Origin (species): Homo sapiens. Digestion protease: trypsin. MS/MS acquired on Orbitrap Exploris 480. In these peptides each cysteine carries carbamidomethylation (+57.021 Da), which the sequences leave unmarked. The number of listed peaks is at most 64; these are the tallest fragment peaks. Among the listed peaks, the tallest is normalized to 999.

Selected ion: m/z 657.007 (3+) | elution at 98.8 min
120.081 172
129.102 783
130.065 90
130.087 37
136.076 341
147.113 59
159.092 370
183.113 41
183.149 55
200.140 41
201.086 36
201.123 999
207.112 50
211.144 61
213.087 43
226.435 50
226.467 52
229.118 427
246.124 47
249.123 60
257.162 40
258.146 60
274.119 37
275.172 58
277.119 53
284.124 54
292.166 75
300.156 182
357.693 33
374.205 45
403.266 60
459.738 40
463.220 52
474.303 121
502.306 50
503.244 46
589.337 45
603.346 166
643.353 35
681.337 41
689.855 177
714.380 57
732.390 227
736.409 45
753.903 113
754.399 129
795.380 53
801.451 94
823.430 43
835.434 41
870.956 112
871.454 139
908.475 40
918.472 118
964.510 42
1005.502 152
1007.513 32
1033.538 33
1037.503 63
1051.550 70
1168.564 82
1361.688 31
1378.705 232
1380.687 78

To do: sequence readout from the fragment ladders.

The precursor ion (m/z 657.007, charge 3+) has a neutral mass of 1967.999 Da.

y series | from C-terminus | start H2O + H+ (19.018):
y1 147.113: +128.095 = K
y2 275.172: +128.059 = Q
y3 403.266: +128.094 = K
y4 474.303: +71.037 = A
y5 603.346: +129.043 = E
y6 732.390: +129.044 = E
y7 918.472: +186.082 = W
y8 1005.502: +87.030 = S
y9 1168.564: +163.062 = Y
y11 1378.705: +210.141 = possibly L/I + P (order not shown)
Taking the last y ion from MH+ leaves 590.30 = a gap, not read here

b series from the N-terminal end, starting value H+ (1.007):
b2 229.118: +228.111 = possibly D + L/I, or E + V, or M + P (order not shown)
b3 300.156: +71.038 = A
b4 463.220: +163.064 = Y
b 801.451: +338.231 = a gap, not read here
b 964.510: +163.059 = Y
b 1051.550: +87.040 = S

Given the precursor mass, the b ion at 463.220 and the y ion at 1378.705 break bonds that are 128.09 apart: K

Together the steps give <228.111>AYK<210.141>YSWEEAKQK, with each open stretch written as its mass.

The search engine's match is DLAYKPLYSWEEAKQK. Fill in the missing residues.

DL accounts for the 228.111 gap (calc. 228.111).
PL accounts for the 210.141 gap (calc. 210.137).
Its calculated mass is 1967.999 Da, and the precursor gives 1967.999.

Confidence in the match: very strong, 99%
Peak labels:
y1-H2O 129.102
y1-NH3 130.087
imm Y 136.076
y1 147.113
imm W 159.092
int. PL-CO 183.149
int. AK 200.140
int. EA 201.086
a2 201.123
int. PL 211.144
b2 229.118
int. SW-CO 246.124
y2-H2O 257.162
y2-NH3 258.146
int. SW 274.119
y2 275.172
int. YK 292.166
b3 300.156
y6-H2O²⁺ 357.693
int. PLY 374.205
y3 403.266
y7²⁺ 459.738
b4 463.220
y4 474.303
int. YKPL 502.306
y5 603.346
y11-NH3²⁺ 681.337
y11²⁺ 689.855
y6-H2O 714.380
y6 732.390
y12²⁺ 753.903
y12²⁺ 13C 754.399
b7 801.451
y13²⁺ 835.434
y14²⁺ 870.956
y14²⁺ 13C 871.454
y7 918.472
b8 964.510
y8 1005.502
b9-H2O 1033.538
b9 1051.550
y9 1168.564
y11-NH3 1361.688
y11 1378.705